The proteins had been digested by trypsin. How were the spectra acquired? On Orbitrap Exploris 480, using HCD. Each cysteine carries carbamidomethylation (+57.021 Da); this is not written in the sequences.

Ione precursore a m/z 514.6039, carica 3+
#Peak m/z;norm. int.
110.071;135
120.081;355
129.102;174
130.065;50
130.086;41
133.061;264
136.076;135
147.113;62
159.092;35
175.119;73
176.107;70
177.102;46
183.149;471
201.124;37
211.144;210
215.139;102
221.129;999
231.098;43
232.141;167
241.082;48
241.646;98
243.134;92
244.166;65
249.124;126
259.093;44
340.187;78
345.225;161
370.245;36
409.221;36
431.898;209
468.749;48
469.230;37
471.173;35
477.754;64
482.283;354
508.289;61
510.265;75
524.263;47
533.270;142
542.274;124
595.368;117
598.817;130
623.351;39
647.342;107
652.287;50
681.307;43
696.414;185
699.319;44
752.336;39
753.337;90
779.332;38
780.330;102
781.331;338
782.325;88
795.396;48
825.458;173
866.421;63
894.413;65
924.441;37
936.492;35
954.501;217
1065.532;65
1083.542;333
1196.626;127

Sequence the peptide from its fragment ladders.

Neutral precursor mass: 1540.790 Da, from m/z 514.6039 at charge 3+.

y series | from C-terminus | start H2O + H+ (19.018):
y1 175.119: +156.101 = R
y2 232.141: +57.022 = G
y3 345.225: +113.084 = L/I
y4 482.283: +137.058 = H
y5 595.368: +113.085 = L/I
y6 696.414: +101.046 = T
y7 825.458: +129.044 = E
y8 954.501: +129.043 = E
y9 1083.542: +129.041 = E
y10 1196.626: +113.084 = L/I
Beyond the last y ion, up to the whole peptide (MH+): 345.17 = a gap of unknown composition

The steps fix <gap 345.17>LEEETLHLGR, where a mass stands for residues that they leave open. I and L are not distinguished.

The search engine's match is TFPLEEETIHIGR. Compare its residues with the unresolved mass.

- TFP: calculated 345.169, observed 345.17
Total: 1540.789 Da calculated, 1540.790 Da from the precursor.

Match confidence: 0.99
Matched peaks: 175.119 is y1+; 232.141 is y2+; 345.225 is y3+; 482.283 is y4+; 241.646 is y4++; 595.368 is y5+; 696.414 is y6+; 825.458 is y7+; 954.501 is y8+; 477.754 is y8++; 1083.542 is y9+; 542.274 is y9++; 1196.626 is y10+; 598.817 is y10++; 647.342 is y11++; 431.898 is y11+++; 249.124 is b2+; 936.492 is y8-H2O+; 468.749 is y8-H2O++; 1065.532 is y9-H2O+; 533.270 is y9-H2O++; 221.129 is a2+; 183.149 is int(PL-CO); 211.144 is int(PL); 215.139 is int(TI); 231.098 is int(ET); 241.082 is int(EE-H2O); 243.134 is int(LE); 259.093 is int(EE); 340.187 is int(PLE); 469.230 is int(PLEE); 699.319 is int(PLEEET); 110.071 is H immonium; 120.081 is F immonium